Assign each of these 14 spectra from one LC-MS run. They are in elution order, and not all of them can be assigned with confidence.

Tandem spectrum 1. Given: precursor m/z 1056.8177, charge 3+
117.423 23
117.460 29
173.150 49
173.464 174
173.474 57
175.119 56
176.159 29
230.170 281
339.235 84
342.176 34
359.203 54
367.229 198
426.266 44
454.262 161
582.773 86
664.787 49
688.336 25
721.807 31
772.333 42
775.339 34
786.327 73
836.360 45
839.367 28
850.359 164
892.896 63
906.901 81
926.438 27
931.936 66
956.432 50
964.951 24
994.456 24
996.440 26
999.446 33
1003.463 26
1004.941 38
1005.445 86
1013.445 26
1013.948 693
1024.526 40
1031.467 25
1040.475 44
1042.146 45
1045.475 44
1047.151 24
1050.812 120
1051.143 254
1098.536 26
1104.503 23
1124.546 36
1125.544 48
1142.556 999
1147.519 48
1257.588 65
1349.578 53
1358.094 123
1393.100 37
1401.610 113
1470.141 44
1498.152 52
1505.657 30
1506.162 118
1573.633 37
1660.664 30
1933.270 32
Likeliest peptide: [TMT6plex]-HSPC[Carbamidomethyl]SQNHENEQLVDPTQQSNQPSR + a sodium ion in place of a proton (+21.982 Da) (site open) (90%)
Ions assigned:
y1	175.119
intact tag	230.170
a1	339.235
y3-NH3	342.176
y3	359.203
b1	367.229
a2	426.266
b2	454.262
b9(2+)	664.787
y6	688.336
b10(2+)	721.807
b11(2+)	786.327
b12(2+)	850.359
b13(2+)	906.901
b6	926.438
b14(2+)	956.432
b15-H2O(2+)	1004.941
b15-H2O(2+)+i	1005.445
b15(2+)	1013.948
b7	1040.475
prec-H2O(3+)	1050.812
prec-NH3(3+)	1051.143
y10-H2O	1124.546
y10-H2O+i	1125.544
y10	1142.556
y11	1257.588
y23-NH3(2+)	1349.578
y23(2+)	1358.094
y24-NH3(2+)	1393.100
y24(2+)	1401.610

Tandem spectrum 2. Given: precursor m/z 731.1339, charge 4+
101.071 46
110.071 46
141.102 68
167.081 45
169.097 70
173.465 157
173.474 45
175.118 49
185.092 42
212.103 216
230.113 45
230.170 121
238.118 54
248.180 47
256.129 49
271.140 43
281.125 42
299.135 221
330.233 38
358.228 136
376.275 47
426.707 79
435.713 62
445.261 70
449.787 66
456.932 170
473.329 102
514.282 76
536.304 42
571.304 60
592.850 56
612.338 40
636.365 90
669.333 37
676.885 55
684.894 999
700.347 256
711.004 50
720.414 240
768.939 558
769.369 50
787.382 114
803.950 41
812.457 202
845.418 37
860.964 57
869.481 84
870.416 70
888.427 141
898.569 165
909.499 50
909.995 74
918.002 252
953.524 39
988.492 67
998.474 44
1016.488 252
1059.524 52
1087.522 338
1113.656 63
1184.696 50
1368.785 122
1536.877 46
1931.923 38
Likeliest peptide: [TMT6plex]-QSS[Dehydrated]GESTQAPNSPAPSASQPATRPK[TMT6plex] (80%)
Ions assigned:
Q immonium	101.071
int AP-CO	141.102
int SP-H2O	167.081
int AP	169.097
int SP	185.092
int PN	212.103
int TQ	230.113
intact tag	230.170
int SPA-H2O	238.118
int SPA	256.129
int PNS-H2O	281.125
int PNS	299.135
a1	330.233
b1	358.228
y1	376.275
b2	445.261
y6(2+)	449.787
y11(3+)	456.932
y2	473.329
b3	514.282
b4	571.304
y9(2+)	592.850
y16(3+)	612.338
y10(2+)	636.365
y11(2+)	684.894
b5	700.347
y12(2+)	720.414
y13(2+)	768.939
b6-H2O	769.369
b6	787.382
y14-NH3(2+)	803.950
y14(2+)	812.457
y15-NH3(2+)	860.964
y15(2+)	869.481
b7-H2O	870.416
b7	888.427
y6	898.569
y16-NH3(2+)	909.499
y16-NH3(2+)+i	909.995
y16(2+)	918.002
y17(2+)	953.524
a8	988.492
b8-H2O	998.474
b8	1016.488
a9	1059.524
b9	1087.522
y8	1113.656
y9	1184.696
y11	1368.785
y13	1536.877

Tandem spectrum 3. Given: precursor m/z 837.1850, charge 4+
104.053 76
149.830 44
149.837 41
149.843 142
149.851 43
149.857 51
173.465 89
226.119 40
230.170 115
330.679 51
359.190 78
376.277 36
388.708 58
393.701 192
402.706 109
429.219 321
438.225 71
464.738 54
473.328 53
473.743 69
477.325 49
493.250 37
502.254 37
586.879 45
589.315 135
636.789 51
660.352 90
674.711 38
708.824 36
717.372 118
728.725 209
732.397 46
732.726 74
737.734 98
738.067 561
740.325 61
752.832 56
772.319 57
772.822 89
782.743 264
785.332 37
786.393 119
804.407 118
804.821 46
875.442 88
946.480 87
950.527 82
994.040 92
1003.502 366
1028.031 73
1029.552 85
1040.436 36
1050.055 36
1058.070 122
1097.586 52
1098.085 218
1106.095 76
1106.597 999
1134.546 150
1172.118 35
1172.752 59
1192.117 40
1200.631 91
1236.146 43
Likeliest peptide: [TMT6plex]-GGSSAAGSAAGMPGASGNAQNQDK[TMT6plex]E[Carbamidomethyl]RPK[TMT6plex] (75%)
Ions assigned:
M immonium	104.053
int PGA	226.119
intact tag	230.170
y1	376.277
y2	473.328
y5(2+)	586.879
b5	589.315
b6	660.352
b7	717.372
y16(3+)	738.067
b8-H2O	786.393
b8	804.407
b9	875.442
b10	946.480
y12(2+)	950.527
y13(2+)	994.040
b11	1003.502
y14(2+)	1029.552
y15(2+)	1058.070
y16-H2O(2+)	1097.586
y16-NH3(2+)	1098.085
y16(2+)	1106.597
b12	1134.546
y17(2+)	1172.118
y5	1172.752
y18-NH3(2+)	1192.117
y18(2+)	1200.631
y19(2+)	1236.146

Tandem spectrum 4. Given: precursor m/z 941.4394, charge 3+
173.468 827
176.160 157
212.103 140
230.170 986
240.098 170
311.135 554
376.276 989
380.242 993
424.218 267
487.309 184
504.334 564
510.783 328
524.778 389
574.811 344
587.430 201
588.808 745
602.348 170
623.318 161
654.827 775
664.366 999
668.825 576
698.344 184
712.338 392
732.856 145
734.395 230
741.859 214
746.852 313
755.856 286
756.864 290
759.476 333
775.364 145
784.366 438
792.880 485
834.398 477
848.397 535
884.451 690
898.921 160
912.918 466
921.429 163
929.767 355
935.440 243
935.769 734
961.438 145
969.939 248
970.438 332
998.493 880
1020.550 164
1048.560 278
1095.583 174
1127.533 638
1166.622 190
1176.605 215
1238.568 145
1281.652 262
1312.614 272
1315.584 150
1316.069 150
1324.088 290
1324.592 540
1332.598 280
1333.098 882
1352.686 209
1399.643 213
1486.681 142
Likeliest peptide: none found

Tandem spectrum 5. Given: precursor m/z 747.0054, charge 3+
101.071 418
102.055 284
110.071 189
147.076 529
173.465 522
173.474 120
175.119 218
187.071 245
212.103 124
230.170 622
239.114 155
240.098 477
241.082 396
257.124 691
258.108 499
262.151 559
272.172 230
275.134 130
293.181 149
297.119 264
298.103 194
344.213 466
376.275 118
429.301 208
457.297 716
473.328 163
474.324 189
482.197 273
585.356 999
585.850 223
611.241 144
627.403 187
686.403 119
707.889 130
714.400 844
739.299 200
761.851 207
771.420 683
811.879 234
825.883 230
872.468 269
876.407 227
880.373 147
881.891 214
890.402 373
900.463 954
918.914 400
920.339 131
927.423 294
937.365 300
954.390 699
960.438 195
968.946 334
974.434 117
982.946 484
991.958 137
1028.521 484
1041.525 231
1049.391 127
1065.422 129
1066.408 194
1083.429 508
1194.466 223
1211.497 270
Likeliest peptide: [TMT6plex]-NIQEGEQQESQQEGQQQ, carrying a sodium ion in place of a proton (+21.982 Da) at an undetermined site (90%)
Ions assigned:
Q immonium	101.071
E immonium	102.055
y1	147.076
int EG	187.071
intact tag	230.170
y2-H2O	257.124
y2-NH3	258.108
y2	275.134
b1	344.213
a2	429.301
b2	457.297
b3	585.356
y5	611.241
a4	686.403
b4	714.400
y6	739.299
b5	771.420
a6	872.468
b6	900.463
y8-NH3	937.365
y8	954.390
b7	1028.521
y9-H2O	1065.422
y9-NH3	1066.408
y9	1083.429
y10-NH3	1194.466
y10	1211.497

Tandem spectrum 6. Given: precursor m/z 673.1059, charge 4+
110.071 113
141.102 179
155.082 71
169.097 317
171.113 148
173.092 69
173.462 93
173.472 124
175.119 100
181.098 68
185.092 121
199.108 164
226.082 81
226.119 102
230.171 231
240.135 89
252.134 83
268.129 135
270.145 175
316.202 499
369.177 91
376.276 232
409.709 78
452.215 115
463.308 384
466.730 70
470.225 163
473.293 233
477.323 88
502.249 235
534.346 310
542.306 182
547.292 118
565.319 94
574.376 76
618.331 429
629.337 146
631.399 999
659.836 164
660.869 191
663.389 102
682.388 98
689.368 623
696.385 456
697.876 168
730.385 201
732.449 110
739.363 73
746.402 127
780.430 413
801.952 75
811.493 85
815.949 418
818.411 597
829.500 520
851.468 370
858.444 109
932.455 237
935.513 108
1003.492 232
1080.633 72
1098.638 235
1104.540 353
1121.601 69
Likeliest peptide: [TMT6plex]-ESTAAENATPSTTTPATPTPASK[TMT6plex] (98%)
Ions assigned:
int PA-CO	141.102
int TA-H2O	155.082
int PA	169.097
int TP-CO	171.113
int TA	173.092
int TP-H2O	181.098
int PS	185.092
int TP	199.108
intact tag	230.171
int ATP-H2O	252.134
int ATP	270.145
y4(2+)	316.202
y1	376.276
y2	463.308
y3	534.346
b3	547.292
b4	618.331
y4	631.399
b5	689.368
y5	732.449
y6-H2O	811.493
b6	818.411
y6	829.500
b7	932.455
b8	1003.492
y9-H2O	1080.633
y9	1098.638
b9	1104.540

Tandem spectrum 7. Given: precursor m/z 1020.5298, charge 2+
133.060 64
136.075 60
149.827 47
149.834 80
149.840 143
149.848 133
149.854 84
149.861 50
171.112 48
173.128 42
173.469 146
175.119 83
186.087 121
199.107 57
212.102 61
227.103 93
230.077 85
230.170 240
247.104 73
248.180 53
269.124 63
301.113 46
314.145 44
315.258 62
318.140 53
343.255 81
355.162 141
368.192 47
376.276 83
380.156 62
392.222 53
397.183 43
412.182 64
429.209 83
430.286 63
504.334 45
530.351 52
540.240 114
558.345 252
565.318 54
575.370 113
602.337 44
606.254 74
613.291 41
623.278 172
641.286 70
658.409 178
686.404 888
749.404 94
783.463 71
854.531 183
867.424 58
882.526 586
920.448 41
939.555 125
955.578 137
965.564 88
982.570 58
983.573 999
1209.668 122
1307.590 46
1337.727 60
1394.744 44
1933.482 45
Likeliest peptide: [TMT6plex]-ISQQPVTPEQGQTVANN (99%)
Ions assigned:
y1	133.060
int VA	171.112
int QG	186.087
int TP	199.107
int PE	227.103
y2-NH3	230.077
intact tag	230.170
y2	247.104
y3-NH3	301.113
int QGQ	314.145
a1	315.258
y3	318.140
b1	343.255
int PEQ	355.162
int PEQG	412.182
b2	430.286
a3	530.351
int PEQGQ	540.240
b3	558.345
int PEQGQT	641.286
a4	658.409
b4	686.404
b5	783.463
a6	854.531
b6	882.526
a7	955.578
b7-H2O	965.564
b7	983.573
b9	1209.668
b10	1337.727
b11	1394.744

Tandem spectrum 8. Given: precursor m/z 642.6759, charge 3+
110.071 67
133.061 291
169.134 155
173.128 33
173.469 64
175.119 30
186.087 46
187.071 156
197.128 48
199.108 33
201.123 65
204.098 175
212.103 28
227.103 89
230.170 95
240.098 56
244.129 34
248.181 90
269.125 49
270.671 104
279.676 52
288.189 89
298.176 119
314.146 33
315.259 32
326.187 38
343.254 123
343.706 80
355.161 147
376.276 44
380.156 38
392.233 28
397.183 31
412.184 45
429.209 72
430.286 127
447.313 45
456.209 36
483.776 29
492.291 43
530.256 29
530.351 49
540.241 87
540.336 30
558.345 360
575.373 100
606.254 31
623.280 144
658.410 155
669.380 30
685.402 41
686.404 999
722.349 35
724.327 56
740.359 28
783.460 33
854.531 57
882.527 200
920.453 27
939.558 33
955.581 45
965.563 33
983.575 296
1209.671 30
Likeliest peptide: [TMT6plex]-ISQQPVTPEQGQTVAN (99%)
Ions assigned:
y1	133.061
int PV-CO	169.134
int VT-CO	173.128
y2-H2O	186.087
y2-NH3	187.071
int PV	197.128
int TP	199.108
int VT	201.123
y2	204.098
int PE	227.103
intact tag	230.170
int PVT	298.176
int QGQ	314.146
a1	315.259
b1	343.254
int PEQ	355.161
int PEQG	412.184
b2	430.286
int TPEQ	456.209
a3	530.351
int PEQGQ	540.241
b3-H2O	540.336
b3	558.345
a4	658.410
b4-NH3	669.380
b4	686.404
b5	783.460
a6	854.531
b6	882.527
a7	955.581
b7-H2O	965.563
b7	983.575
b9	1209.671

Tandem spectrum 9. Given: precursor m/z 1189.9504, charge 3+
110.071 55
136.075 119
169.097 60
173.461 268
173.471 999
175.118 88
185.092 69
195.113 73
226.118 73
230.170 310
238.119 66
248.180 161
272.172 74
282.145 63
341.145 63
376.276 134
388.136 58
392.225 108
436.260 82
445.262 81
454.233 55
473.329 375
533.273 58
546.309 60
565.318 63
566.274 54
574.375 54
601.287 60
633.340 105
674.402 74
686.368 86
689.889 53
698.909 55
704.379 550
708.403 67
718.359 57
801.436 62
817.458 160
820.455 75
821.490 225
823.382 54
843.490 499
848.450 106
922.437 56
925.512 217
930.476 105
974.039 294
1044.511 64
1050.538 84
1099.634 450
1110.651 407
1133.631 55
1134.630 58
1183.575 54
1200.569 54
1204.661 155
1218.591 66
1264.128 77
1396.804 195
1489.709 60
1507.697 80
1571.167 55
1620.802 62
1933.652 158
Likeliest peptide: [TMT6plex]-NTTSAPENSSSTTLPPPSTAPTVPITNSNPK[TMT6plex] isolated at M+1 (99%)
Ions assigned:
intact tag	230.170
int PPS	282.145
int PEN	341.145
y1	376.276
b2	445.262
int PPSTA	454.233
y2	473.329
b3	546.309
b4	633.340
y4	674.402
b5-H2O	686.368
y11-H2O(2+)	689.889
y11(2+)	698.909
b5	704.379
b6	801.436
y16(2+)	925.512
b7	930.476
y17(2+)	974.039
b8	1044.511
y8	1099.634
b10-H2O	1200.569
b10	1218.591
y11	1396.804
b13-H2O	1489.709
b13	1507.697
b14	1620.802

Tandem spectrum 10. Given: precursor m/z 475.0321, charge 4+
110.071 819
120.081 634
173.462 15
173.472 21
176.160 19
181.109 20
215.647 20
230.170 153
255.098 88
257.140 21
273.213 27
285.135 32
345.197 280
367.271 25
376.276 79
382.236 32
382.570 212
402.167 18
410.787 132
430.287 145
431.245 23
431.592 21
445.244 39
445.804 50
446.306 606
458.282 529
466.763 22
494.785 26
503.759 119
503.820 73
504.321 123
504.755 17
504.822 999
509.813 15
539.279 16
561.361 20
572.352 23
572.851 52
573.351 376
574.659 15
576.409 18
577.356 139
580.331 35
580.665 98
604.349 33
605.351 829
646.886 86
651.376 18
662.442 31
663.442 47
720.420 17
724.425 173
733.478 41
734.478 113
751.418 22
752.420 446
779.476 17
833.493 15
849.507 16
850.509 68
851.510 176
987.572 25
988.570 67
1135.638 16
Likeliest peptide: [TMT6plex]-DIFFHN[Deamidated]ASK[TMT6plex]K[TMT6plex] isolated at M+2 (90%)
Ions assigned:
H immonium	110.071
F immonium	120.081
intact tag	230.170
int FH-CO	257.140
int FH	285.135
b1	345.197
y2(2+)	367.271
y1	376.276
y3(2+)	410.787
a2	430.287
b5(2+)	445.244
y4(2+)	446.306
b2	458.282
y5(2+)	503.820
y5(2+)+i	504.321
y5(2+)+2i	504.822
y6(2+)	572.352
y6(2+)+i	572.851
y6(2+)+2i	573.351
a3	577.356
b3	605.351
a4	724.425
b9-H2O(2+)	751.418
b4	752.420

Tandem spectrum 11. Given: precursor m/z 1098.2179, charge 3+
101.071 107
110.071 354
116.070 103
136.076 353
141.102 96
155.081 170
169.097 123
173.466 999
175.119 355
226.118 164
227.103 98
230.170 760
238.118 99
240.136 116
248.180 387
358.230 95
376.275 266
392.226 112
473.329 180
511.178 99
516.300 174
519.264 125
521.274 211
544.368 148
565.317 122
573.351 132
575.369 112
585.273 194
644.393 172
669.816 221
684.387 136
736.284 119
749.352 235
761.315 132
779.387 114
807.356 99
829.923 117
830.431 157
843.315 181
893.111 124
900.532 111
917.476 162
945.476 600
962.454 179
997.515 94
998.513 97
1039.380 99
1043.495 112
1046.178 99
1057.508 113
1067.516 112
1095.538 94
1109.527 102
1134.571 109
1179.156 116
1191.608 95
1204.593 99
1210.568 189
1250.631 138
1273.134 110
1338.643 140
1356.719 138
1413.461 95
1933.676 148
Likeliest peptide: [TMT6plex]-GEVETGSVDFEVPESVAGDLLADLSELQR isolated at M+2 (30%); or [TMT6plex]-GEVETGSVDFEVPESVAGDLLADLSELQ[Deamidated]R isolated at M+1 (30%); or [TMT6plex]-HPVMATLTPFSLEVQDTYTSVSPSHYR (10%)
Ions assigned (best match):
Q immonium	101.071
y1	175.119
intact tag	230.170
b10	1250.631

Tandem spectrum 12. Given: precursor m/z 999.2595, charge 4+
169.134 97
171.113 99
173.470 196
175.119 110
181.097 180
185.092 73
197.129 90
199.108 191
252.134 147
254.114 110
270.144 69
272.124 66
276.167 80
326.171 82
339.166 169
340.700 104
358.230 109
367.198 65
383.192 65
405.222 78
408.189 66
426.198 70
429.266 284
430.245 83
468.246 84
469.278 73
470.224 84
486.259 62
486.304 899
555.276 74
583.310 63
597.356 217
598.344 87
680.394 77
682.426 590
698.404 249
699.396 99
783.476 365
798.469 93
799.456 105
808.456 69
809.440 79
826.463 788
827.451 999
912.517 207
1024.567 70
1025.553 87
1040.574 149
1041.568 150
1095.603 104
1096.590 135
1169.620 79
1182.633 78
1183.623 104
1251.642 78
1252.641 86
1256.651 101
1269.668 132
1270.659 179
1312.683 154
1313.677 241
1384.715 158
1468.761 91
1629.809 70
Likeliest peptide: [TMT6plex]-QAPATQPTASSPTPSSITSPVEGSTAGSQ[Deamidated]QETPVPLTR (70%); or [TMT6plex]-QAPATQPTASSPTPSSITSPVEGSTAGSQQ[Deamidated]ETPVPLTR (30%)
These differ only in where the modification sits.
Ions assigned (best match):
int PV-CO	169.134
int PT-CO	171.113
y1	175.119
int PT-H2O	181.097
int SP	185.092
int PV	197.129
int PT	199.108
int PAT-H2O	252.134
int SSP-H2O	254.114
int PAT	270.144
int SSP	272.124
y2	276.167
int PVE	326.171
b1	358.230
int SPTP	383.192
b2	429.266
y4-NH3	469.278
int PTPSS	470.224
int PSSIT	486.259
y4	486.304
int PTPSSI	583.310
b4	597.356
b5-H2O	680.394
y6	682.426
b5	698.404
y7	783.476
a6	798.469
b6-H2O	808.456
b6-NH3	809.440
b6	826.463
y8	912.517
b8	1024.567
y9	1040.574
b9	1095.603
y10	1169.620
b10	1182.633
b11-NH3	1252.641
y11	1256.651
b11	1269.668
y12	1313.677
y13	1384.715
y16	1629.809

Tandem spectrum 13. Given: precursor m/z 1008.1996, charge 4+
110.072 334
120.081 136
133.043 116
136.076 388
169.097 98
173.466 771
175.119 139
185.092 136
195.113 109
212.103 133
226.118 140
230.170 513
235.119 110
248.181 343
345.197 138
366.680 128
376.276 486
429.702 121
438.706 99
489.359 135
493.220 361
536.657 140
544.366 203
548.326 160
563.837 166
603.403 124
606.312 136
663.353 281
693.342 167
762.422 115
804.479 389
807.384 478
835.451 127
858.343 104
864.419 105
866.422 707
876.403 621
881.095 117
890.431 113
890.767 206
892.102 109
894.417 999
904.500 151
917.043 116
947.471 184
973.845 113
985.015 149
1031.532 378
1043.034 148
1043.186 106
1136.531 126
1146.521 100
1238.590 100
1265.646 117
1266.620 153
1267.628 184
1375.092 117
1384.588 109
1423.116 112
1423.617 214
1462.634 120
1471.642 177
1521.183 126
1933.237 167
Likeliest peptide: [TMT6plex]-DFGGSGGSPPPPPSGAQQFGHGAPSEYTFQYSN[Deamidated]C[Carbamidomethyl]TGR (85%)
Ions assigned:
H immonium	110.072
F immonium	120.081
C(cam) immonium	133.043
Y immonium	136.076
y1	175.119
int GAP	226.118
intact tag	230.170
b1	345.197
y4	493.220
b4	606.312
b5	693.342
b7	807.384
y7	858.343
a8	866.422
b8-H2O	876.403
b8	894.417
y26(2+)	1423.116
y26(2+)+i	1423.617
y27-H2O(2+)	1462.634
y27(2+)	1471.642

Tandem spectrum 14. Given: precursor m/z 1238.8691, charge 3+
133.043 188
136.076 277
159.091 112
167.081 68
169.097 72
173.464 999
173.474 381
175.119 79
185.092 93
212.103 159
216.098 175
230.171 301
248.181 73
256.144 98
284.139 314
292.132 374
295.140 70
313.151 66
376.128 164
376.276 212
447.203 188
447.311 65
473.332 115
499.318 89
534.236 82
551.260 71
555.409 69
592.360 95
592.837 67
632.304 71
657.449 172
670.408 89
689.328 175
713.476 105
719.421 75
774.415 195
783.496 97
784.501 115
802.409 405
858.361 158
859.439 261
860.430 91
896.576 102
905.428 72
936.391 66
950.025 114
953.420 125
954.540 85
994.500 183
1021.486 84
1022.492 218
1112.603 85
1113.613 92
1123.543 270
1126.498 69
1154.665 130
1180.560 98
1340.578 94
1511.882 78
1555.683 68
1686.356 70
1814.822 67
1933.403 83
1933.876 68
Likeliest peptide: [TMT6plex]-GQC[Carbamidomethyl]GGIGYTGC[Carbamidomethyl]TNC[Carbamidomethyl]VAGTTC[Carbamidomethyl]TELNPWYSQC[Carbamidomethyl]L (90%)
Ions assigned:
C(cam) immonium	133.043
Y immonium	136.076
W immonium	159.091
intact tag	230.171
y2	292.132
int C[Carbamidomethyl]TN	376.128
int PWY	447.203
int PWYS	534.236
b4	632.304
b5	689.328
a6	774.415
b6	802.409
b7	859.439
y7-NH3	936.391
y7	953.420
a8	994.500
b8	1022.492
b9	1123.543
b10	1180.560
b11	1340.578
b13	1555.683

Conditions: The sample comes from Thermochaetoides thermophila. Experimental condition: strain: CGMCC 3.17990; material: mycelium; medium: CCM medium; time: 3 days growth; temperature: 30, 50 and 55 °C mixed in one TMT set; fraction: 4. Digestion enzyme: trypsin. Instrument and fragmentation method: Q Exactive Plus, HCD.